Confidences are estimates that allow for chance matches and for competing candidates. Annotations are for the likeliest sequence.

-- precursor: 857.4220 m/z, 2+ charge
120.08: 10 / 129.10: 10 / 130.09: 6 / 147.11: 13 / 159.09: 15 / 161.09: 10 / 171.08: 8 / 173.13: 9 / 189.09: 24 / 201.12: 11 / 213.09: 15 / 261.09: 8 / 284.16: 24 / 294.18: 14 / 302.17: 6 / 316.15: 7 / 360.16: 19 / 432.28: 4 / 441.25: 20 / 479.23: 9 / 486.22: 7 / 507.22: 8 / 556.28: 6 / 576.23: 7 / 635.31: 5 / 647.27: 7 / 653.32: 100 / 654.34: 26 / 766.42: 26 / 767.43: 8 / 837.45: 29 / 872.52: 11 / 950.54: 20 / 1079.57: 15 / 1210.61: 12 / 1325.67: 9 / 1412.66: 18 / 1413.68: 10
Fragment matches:
147.11	y1+ +K
294.18	y2+ +F
441.25	y3+ +F
556.28	y4+ +D
653.32	y5+ +P
766.42	y6+ +L
837.45	y7+ +A
950.54	y8+ +L
1079.57	y9+ +E
1210.61	y10+ +M
1412.66	y12+ +SD
189.09	b2+ +TS
302.17	b3+ +I
129.10	y1-H2O+
130.09	y1-NH3+
635.31	y5-H2O+
171.08	b2-H2O+
284.16	b3-H2O+
486.22	b5-H2O+
161.09	a2+
173.13	int SI-CO
201.12	int SI
213.09	int PD
261.09	int ME
360.16	int PDF
507.22	int PDFF
120.08	imm(F)
Best hit: TSISDMELALPDFFK
Match confidence: secure, 99%
Mods: none
Chemical formula: C78H120N16O25S
Calculated monoisotopic mass: 1712.8331 Da
Matched intensity: 80%
Bonds covered: 12 of 14
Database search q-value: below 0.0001
Organism: Rattus norvegicus
Neutral mass: 1712.829 Da
Order not shown by the fragments: T1-S2, S4-D5

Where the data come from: Material from Rattus norvegicus was analysed. Protease for the digest: trypsin. Recorded on Q Exactive.